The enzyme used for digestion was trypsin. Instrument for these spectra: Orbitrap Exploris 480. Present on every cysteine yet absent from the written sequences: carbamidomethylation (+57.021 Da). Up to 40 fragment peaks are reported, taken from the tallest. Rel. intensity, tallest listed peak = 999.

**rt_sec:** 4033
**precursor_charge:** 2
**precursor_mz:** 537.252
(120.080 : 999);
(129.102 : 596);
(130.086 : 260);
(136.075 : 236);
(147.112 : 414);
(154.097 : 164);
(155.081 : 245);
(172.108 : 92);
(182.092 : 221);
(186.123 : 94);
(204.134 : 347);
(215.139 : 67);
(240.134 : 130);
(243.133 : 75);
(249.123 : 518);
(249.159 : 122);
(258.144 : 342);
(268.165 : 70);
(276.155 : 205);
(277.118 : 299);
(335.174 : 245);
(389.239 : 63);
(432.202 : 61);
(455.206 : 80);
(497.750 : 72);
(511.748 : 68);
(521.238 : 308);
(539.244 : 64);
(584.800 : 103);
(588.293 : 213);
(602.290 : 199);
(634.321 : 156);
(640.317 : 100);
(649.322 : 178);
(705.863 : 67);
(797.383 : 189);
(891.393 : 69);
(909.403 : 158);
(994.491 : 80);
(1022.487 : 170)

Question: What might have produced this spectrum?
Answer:
1. FEYIGEMGK: very strong

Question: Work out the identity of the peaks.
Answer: immonium F = 120.080, y1-18 = 129.102, a2 = 249.123, y1 = 147.112, y2 = 204.134, y5 = 521.238, b2 = 277.118, y1-17 = 130.086, y3 = 335.174, immonium Y = 136.075, y7 = 797.383, y8-17 = 909.403, y6 = 634.321, y2-18 = 186.123, y8-17^2 = 455.206

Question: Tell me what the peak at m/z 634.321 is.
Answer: m/z 634.321 corresponds to y6, i.e. the last 6 residues (IGEMGK), charge 1+.

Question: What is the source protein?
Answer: Splicing factor 3B subunit 1 (SF3B1, O75533, Homo sapiens), residues 1155 to 1163; it is shared, with other genes numbering 1.

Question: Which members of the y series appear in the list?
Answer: y1, y2, y3, y5, y6 and y7.